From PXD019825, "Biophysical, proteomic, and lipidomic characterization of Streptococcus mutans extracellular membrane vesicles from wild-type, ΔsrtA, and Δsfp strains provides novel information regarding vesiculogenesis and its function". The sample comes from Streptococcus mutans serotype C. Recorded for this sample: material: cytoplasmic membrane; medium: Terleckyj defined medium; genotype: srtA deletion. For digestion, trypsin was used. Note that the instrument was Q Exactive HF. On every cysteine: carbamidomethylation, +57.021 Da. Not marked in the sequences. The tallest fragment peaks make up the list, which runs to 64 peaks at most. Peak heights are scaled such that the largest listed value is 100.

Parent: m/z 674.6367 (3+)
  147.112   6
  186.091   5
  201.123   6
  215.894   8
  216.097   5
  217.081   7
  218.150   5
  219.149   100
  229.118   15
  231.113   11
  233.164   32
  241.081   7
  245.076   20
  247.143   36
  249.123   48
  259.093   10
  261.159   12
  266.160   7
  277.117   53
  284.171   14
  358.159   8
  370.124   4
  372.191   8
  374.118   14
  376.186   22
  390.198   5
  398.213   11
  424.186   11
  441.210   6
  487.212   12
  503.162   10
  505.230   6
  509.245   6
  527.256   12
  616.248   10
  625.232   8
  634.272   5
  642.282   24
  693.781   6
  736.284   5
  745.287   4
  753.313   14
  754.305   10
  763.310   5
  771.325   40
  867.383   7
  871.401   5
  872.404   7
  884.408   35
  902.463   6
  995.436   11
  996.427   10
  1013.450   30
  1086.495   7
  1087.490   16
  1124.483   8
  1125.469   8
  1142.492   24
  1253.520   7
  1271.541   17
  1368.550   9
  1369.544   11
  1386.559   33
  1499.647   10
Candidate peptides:
  VFEFLDEEEIEDENHK: firm
PTMs: none
Molecular formula: C89H128N20O34
Monoisotopic mass: 2020.8902 Da
Error: -0.9 ppm
Explained intensity: 86%
Taxon: Streptococcus mutans
Measured neutral mass: 2020.888 Da
Peak assignments: 147.112 [y1], 201.123 [int LD-CO], 217.081 [int DE-CO], 219.149 [a2], 229.118 [int LD], 233.164 [int FL-CO], 241.081 [int EE-H2O], 245.076 [int DE], 247.143 [b2], 249.123 [int FE-CO], 259.093 [int EE], 261.159 [int FL], 266.160 [y2-H2O], 277.117 [int FE], 284.171 [y2], 358.159 [int LDE], 372.191 [int EFL-H2O], 374.118 [int DEE], 376.186 [b3], 390.198 [int EFL], 398.213 [y3], 424.186 [int FEF], 503.162 [int DEEE], 505.230 [int EFLD], 509.245 [y4-H2O], 527.256 [y4], 642.282 [y5], 693.781 [y11++], 753.313 [y6-H2O], 754.305 [y6-NH3], 771.325 [y6], 867.383 [y7-NH3], 884.408 [y7], 995.436 [y8-H2O], 996.427 [y8-NH3], 1013.450 [y8], 1124.483 [y9-H2O], 1125.469 [y9-NH3], 1142.492 [y9], 1253.520 [y10-H2O], 1271.541 [y10], 1368.550 [y11-H2O], 1369.544 [y11-NH3], 1386.559 [y11], 1499.647 [y12]